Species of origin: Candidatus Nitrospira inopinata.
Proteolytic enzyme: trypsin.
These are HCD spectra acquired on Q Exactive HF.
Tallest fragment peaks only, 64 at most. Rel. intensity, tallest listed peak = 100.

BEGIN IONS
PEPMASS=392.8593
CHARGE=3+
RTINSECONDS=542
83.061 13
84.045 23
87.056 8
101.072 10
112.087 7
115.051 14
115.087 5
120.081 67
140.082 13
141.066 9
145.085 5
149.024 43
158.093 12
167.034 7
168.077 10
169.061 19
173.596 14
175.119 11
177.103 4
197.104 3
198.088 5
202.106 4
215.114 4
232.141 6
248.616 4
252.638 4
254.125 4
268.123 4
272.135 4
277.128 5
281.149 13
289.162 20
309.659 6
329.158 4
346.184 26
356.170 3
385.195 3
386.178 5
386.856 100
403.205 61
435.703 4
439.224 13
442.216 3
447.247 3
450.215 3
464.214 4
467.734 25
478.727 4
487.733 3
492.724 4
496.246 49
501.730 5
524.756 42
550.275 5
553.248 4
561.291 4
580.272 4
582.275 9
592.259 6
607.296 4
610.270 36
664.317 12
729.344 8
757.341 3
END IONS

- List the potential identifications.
  QGGGGRGGFGGGGR, 0.99

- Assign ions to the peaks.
  175.119 [y(1)], 232.141 [y(2)], 289.162 [y(3)], 145.085 [y(3)++], 346.184 [y(4)], 173.596 [y(4)++], 403.205 [y(5)], 202.106 [y(5)++], 550.275 [y(6)], 607.296 [y(7)], 664.317 [y(8)], 439.224 [y(10)++], 467.734 [y(11)++], 496.246 [y(12)++], 524.756 [y(13)++], 501.730 [b(13)++], 272.135 [y(3)-NH3], 329.158 [y(4)-NH3], 386.178 [y(5)-NH3], 487.733 [y(12)-NH3++], 168.077 [b(2)-H2O], 169.061 [b(2)-NH3], 248.616 [b(6)-NH3++], 553.248 [b(7)-NH3], 277.128 [b(7)-NH3++], 610.270 [b(8)-NH3], 757.341 [b(9)-NH3], 435.703 [b(11)-H2O++], 464.214 [b(12)-H2O++], 492.724 [b(13)-H2O++], 101.072 [a(1)], 158.093 [a(2)], 215.114 [a(3)], 386.856 [precursor-H2O+++], 87.056 [GG-CO internal], 115.051 [GG internal], 84.045 [Imm-Q-NH3], 112.087 [Imm-R-NH3], 120.081 [Imm-F]

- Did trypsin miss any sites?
  Count: 1. Location: after R6.